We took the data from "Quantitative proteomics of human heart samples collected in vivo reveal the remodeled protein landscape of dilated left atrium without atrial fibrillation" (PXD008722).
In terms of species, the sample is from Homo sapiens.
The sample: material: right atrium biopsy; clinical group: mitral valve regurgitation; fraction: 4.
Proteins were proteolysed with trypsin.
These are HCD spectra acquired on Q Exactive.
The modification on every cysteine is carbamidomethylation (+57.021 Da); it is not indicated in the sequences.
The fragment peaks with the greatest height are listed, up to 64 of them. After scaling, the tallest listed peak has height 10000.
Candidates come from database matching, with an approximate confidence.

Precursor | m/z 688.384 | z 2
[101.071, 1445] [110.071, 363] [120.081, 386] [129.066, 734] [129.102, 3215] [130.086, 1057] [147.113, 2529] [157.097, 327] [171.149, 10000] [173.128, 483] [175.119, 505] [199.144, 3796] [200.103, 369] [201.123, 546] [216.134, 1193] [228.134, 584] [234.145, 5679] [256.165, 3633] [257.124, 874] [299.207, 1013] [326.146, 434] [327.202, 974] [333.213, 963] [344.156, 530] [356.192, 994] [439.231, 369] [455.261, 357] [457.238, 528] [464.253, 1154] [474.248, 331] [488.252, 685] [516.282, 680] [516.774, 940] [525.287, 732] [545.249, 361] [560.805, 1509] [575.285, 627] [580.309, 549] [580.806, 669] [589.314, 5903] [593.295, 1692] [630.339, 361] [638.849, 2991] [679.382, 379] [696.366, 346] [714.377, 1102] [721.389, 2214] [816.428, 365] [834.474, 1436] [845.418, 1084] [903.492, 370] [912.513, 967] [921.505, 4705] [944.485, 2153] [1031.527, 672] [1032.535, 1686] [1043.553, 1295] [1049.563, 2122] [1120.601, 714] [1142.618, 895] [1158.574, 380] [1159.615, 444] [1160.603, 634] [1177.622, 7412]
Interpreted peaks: 147.11 [y1+ +K], 234.15 [y2+ +S], 333.21 [y3+ +V], 464.25 [y4+ +M], 593.30 [y5+ +E], 721.39 [y6+ +K], 834.47 [y7+ +L], 921.51 [y8+ +S], 1049.56 [y9+ +Q], 525.29 [y9++], 1120.60 [y10+ +A], 560.81 [y10++], 1177.62 [y11+ +G], 589.31 [y11++], 638.85 [y12++ +V], 199.14 [b2+ +VV], 256.17 [b3+ +G], 327.20 [b4+ +A], 455.26 [b5+ +Q], 912.51 [b9+], 1043.55 [b10+ +M], 1142.62 [b11+ +V], 129.10 [y1-H2O+], 130.09 [y1-NH3+], 216.13 [y2-H2O+], 575.29 [y5-H2O+], 903.49 [y8-H2O+], 1032.54 [y9-NH3+], 516.28 [y9-H2O++], 516.77 [y9-NH3++], 1159.62 [y11-H2O+], 1160.60 [y11-NH3+], 580.31 [y11-H2O++], 580.81 [y11-NH3++], 630.34 [y12-NH3++], 171.15 [a2+], 299.21 [a4+], 679.38 [precursor-H2O++], 129.07 [int. GA], 157.10 [int. VG], 173.13 [int. SL-CO], 200.10 [int. AQ], 201.12 [int. SL], 228.13 [int. VGA], 257.12 [int. GAQ], 344.16 [int. GAQS], 356.19 [int. VGAQ], 488.25 [int. KEMV], 101.07 [Q immonium]
Assignment: VVGAQSLKEMVSK (confidence 0.99)
Mods: none; Intensity explained: 90%; Backbone bonds with an ion: 12 of 12; Protein: 6-phosphogluconate dehydrogenase, decarboxylating (PGD, P52209); Location: 52-64; Observed mass: 1374.753 Da